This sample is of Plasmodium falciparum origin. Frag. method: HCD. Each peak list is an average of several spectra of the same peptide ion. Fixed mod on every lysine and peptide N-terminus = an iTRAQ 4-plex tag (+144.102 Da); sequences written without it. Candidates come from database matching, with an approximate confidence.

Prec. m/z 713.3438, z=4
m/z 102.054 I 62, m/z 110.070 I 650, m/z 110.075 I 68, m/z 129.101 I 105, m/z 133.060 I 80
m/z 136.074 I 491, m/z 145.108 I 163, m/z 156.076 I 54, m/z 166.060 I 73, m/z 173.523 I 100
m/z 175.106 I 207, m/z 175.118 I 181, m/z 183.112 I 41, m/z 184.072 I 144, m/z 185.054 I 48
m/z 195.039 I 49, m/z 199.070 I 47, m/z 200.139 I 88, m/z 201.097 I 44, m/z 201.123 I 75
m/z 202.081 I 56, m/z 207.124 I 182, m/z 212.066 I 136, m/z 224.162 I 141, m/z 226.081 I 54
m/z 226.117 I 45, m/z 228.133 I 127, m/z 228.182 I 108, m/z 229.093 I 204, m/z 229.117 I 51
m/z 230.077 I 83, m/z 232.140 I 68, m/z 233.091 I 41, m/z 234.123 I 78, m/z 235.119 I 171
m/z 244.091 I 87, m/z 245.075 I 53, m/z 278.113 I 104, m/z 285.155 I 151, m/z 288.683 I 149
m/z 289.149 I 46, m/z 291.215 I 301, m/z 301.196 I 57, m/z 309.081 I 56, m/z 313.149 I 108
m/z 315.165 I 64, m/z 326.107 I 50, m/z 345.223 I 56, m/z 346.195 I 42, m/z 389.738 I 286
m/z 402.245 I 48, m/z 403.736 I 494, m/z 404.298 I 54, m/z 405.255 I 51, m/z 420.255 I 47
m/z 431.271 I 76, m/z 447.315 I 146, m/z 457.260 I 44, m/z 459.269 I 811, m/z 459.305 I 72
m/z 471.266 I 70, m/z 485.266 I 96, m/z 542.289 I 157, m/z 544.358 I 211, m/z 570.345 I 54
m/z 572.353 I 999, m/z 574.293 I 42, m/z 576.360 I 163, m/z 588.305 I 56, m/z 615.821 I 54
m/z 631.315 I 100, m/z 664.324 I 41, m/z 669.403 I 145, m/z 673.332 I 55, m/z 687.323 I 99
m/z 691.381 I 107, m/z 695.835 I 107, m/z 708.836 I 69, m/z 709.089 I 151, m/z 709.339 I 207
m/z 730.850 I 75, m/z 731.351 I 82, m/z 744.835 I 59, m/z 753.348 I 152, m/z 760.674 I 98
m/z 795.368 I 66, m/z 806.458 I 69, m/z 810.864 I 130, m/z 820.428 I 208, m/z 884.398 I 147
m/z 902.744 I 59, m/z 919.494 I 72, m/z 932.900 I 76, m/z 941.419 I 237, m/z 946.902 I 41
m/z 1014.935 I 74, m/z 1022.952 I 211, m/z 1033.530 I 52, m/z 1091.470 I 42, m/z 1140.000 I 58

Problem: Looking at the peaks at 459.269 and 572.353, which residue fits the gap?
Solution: Here the gap is 113.084, a match for leucine or isoleucine (L/I) with its residue mass of 113.084.

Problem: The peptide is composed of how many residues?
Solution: 21 residues.

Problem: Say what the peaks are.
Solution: 175.12 = y_1+, 447.32 = y_2+, 224.16 = y_2++, 576.36 = y_3+, 288.68 = y_3++, 691.38 = y_4+, 346.20 = y_4++, 820.43 = y_5+, 919.49 = y_6+, 1033.53 = y_7+, 574.29 = y_8++, 631.32 = y_9++, 695.84 = y_10++, 753.35 = y_11++, 810.86 = y_12++, 884.40 = y_13++, 941.42 = y_14++, 1022.95 = y_15++, 1091.47 = y_16++, 1140.00 = y_17++, 232.14 = b_1+, 345.22 = b_2+, 459.27 = b_3+, 572.35 = b_4+, 669.40 = b_5+, 806.46 = b_6+, 403.74 = b_6++, 485.27 = b_7++, 542.29 = b_8++, 615.82 = b_9++, 673.33 = b_10++, 730.85 = b_11++, 795.37 = b_12++, 687.32 = y_10-NH3++, 744.84 = y_11-NH3++, 932.90 = y_14-NH3++, 664.32 = b_10-H2O++, 431.27 = a_3+, 544.36 = a_4+, 708.84 = parent-H2O++++, 709.09 = parent-NH3++++, 200.14 = LN-CO internal, 201.10 = NN-CO internal, 201.12 = VE-CO internal, 207.12 = PH-CO internal, 226.08 = EN-H2O internal, 228.13 = LN internal, 229.09 = NN internal, 229.12 = VE internal, 235.12 = PH internal, 244.09 = EN internal, 245.08 = DE internal, 278.11 = YN internal, 402.25 = EK internal, 102.05 = E immonium, 110.07 = H immonium, 136.07 = Y immonium, 145.11 = tag ion, 709.34 = parent-NH3++++ M+1, 731.35 = b_11++ M+1

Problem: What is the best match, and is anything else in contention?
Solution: {"SLNIPHYNFDDENNNVEDEKR": "confident, 99%"}

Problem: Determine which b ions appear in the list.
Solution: b1, b2, b3, b4, b5, b6, b7, b8, b9, b10, b11 and b12.

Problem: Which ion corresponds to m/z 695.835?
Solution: Assignment for m/z 695.835: y_10++, i.e. the last 10 residues (ENNNVEDEKR), charge 2+.

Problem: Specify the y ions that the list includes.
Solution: y1, y2, y3, y4, y5, y6, y7, y8, y9, y10, y11, y12, y13, y14, y15, y16 and y17.